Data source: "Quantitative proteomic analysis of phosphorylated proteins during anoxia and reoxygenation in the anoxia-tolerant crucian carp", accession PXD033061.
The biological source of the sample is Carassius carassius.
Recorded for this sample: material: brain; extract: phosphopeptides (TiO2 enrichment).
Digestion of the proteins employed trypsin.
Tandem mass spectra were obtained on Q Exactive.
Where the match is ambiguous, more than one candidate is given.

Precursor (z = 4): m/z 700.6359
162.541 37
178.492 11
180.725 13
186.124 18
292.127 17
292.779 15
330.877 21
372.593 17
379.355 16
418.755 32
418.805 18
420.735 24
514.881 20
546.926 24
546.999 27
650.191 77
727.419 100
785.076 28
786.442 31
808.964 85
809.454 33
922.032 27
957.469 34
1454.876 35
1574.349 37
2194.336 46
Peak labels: 727.419: y15^2; 808.964: y16^2 +Y; 922.032: y18^2 +LL; 186.124: b2 +GK; 957.469: b9
Candidate peptides:
* GKSQEEAVQLLYGLIAGKEPANVGVTK [uncertain]